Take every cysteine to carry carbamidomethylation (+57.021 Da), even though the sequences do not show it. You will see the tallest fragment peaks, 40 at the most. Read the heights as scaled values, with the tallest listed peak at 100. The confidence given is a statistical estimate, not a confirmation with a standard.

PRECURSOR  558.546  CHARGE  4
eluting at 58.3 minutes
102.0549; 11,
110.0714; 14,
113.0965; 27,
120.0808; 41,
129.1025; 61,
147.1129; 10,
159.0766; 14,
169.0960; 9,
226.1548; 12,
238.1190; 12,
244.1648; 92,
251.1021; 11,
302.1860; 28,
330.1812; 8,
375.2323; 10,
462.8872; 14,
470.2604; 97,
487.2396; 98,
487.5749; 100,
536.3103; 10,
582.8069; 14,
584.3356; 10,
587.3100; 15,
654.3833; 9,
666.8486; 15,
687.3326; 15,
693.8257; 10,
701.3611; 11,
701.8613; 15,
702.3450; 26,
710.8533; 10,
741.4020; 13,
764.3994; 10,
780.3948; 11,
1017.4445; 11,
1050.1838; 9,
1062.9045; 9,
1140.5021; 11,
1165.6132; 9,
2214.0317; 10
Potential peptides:
1. KNEVLPSTHGTPASASALPEPK (90%)
Molecular formula: C97H159N27O33 | Calculated mass: 2230.1594 Da | Intensity explained: 43% | Taxon: Mus musculus | Measured neutral mass: 2230.155 Da | Order taken from the database: K1-L5, P6-T11, P12-A13, S14-A15, A17-L18, P19-E20
Fragment annotation:
102.05 immonium E
110.07 immonium H
129.10 y1-H2O
147.11 y1
226.15 y2-H2O
244.16 y2
470.26 y4
582.81 b11 2+
584.34 b5
654.38 y6
666.85 b13 2+
701.36 b14-H2O 2+
701.86 b14-NH3 2+
741.40 y7
780.39 b16-H2O 2+

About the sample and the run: This one is from Mus musculus. The sample: strain: E14 embryonic stem cells; material: nuclear extract; genotype: endogenous N-terminal FLAG-HA-tagged Kat6b; treatment: FLAG affinity purification, bait KAT6B; extract: anti-FLAG pull-down eluate, in-gel trypsin digest. Proteolysis: trypsin. Tandem mass spectra were obtained on Orbitrap Fusion Lumos by means of HCD fragmentation.